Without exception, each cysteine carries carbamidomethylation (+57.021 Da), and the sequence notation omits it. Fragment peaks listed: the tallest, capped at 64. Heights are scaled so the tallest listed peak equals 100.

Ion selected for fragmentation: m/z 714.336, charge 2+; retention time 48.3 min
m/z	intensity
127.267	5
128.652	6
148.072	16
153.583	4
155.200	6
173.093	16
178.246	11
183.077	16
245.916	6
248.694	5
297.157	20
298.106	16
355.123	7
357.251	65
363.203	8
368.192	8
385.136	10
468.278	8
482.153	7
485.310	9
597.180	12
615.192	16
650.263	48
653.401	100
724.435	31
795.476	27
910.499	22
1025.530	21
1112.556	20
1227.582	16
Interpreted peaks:
357.251: y3 +PLK
485.310: y4 +Q
653.401: y6 +PA
724.435: y7 +A
795.476: y8 +A
910.499: y9 +D
1025.530: y10 +D
1112.556: y11 +S
1227.582: y12 +D
468.278: y4-NH3
183.077: b2-H2O
298.106: b3-H2O
385.136: b4-H2O
615.192: b6-H2O
173.093: a2
297.157: internal PAQ
368.192: internal APAQ
First choice: EADSDDAAPAQPLK (confidence 99%)
Molecular formula: C59H94N16O25
Matched intensity: 75%
Bonds covered: 9 of 13
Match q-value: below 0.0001
Organism: Caenorhabditis elegans
Order not shown by the fragments: E1-A2, P9-A10, P12-K14

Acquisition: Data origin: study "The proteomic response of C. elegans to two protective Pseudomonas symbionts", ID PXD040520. Sampled organism(s): Caenorhabditis elegans. Recorded for this sample: material: whole body; genotype: wild type; treatment: Escherichia coli OP50 (control); time: 12 h post L4 (young adult); medium: peptone-free medium plates. Peptides were produced with trypsin as the protease. MS/MS on Orbitrap Fusion Lumos, fragmentation by HCD.